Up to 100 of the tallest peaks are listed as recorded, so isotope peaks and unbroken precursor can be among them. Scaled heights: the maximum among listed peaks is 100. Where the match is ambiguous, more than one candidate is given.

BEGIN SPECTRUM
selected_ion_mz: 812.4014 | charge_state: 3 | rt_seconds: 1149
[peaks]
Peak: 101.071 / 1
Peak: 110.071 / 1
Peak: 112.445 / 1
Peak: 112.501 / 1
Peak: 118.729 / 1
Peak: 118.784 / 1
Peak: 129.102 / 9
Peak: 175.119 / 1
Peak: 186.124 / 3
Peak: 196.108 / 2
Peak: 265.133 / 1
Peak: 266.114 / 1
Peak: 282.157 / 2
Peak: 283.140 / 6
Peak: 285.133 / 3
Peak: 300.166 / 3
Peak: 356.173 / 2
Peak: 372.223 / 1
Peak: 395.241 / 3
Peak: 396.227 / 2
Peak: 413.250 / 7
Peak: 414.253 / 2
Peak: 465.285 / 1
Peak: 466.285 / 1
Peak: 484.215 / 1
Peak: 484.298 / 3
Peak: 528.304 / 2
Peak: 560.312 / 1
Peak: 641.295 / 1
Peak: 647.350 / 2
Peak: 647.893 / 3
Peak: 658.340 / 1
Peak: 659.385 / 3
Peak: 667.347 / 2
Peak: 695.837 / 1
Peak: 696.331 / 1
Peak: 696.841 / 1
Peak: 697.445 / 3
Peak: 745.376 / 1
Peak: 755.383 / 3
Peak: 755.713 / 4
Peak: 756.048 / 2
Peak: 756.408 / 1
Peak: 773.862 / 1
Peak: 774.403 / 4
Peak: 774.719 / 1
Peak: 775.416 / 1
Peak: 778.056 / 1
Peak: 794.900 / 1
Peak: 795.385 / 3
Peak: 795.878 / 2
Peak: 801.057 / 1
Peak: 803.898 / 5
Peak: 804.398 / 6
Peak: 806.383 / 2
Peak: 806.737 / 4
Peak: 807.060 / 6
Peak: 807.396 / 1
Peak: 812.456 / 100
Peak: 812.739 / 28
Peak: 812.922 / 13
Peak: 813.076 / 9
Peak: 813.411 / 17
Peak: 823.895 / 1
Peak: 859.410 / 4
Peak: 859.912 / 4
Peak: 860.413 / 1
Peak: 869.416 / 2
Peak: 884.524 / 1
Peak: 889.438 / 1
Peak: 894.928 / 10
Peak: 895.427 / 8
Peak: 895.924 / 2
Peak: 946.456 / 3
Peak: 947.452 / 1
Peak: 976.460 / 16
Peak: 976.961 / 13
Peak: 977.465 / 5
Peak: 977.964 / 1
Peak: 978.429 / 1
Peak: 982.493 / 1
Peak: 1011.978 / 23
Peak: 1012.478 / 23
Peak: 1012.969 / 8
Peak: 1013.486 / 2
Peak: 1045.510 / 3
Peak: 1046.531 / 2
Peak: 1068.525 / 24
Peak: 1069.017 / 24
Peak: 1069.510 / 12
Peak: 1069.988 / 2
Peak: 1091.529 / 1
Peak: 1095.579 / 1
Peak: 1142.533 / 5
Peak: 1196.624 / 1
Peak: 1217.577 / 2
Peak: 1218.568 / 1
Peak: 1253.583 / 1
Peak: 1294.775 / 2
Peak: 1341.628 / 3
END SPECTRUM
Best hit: NGKLAYAATRGDGDVGDDVTANVR
Probability: 99%
PTMs: none; Formula: C100H163N33O38; Calculated monoisotopic mass: 2434.1837 Da; Mass error: -0.5 ppm; Intensity explained: 48%; Backbone bonds with an ion: 15 of 23; Source protein: DNA ligase (ligA, B2UL69); Position in protein: 174-197; Organism: Akkermansia muciniphila; Observed mass: 2434.182 Da
Assignments: 175.12 = y1 | 560.31 = y5 | 659.39 = y6 | 774.40 = y7 | 889.44 = y8 | 946.46 = y9 | 1045.51 = y10 | 1217.58 = y12 | 823.90 = y16^2+ | 859.41 = y17^2+ | 894.93 = y18^2+ | 976.46 = y19^2+ | 1011.98 = y20^2+ | 1068.53 = y21^2+ | 755.38 = y22^3+ | 300.17 = b3 | 413.25 = b4 | 484.30 = b5 | 647.35 = b6 | 695.84 = b14^2+ | 745.38 = b15^2+ | 756.41 = y7-H2O | 1142.53 = y11-H2O | 282.16 = b3-H2O | 283.14 = b3-NH3 | 395.24 = b4-H2O | 396.23 = b4-NH3 | 466.29 = b5-H2O | 806.38 = precursor-H2O^3+ | 806.74 = precursor-NH3^3+ | 186.12 = GK internal | 414.25 = b4 isotope | 755.71 = y22^3+ isotope | 756.05 = y22^3+ 2nd isotope | 859.91 = y17^2+ isotope | 860.41 = y17^2+ 2nd isotope | 895.43 = y18^2+ isotope | 895.92 = y18^2+ 2nd isotope | 947.45 = y9 isotope | 976.96 = y19^2+ isotope | 977.47 = y19^2+ 2nd isotope | 977.96 = y19^2+ 3rd isotope | 1012.48 = y20^2+ isotope | 1069.02 = y21^2+ isotope | 1069.51 = y21^2+ 2nd isotope

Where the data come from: organism=Akkermansia muciniphila ATCC BAA-835. Sample details: strain: MucT (ATCC BAA-835); material: cells; medium: basal medium; treatment: vehicle control; time: 12 h. Peptides were generated by digestion with trypsin. The fragmentation method was HCD, and the measurements were made on Orbitrap Exploris 480.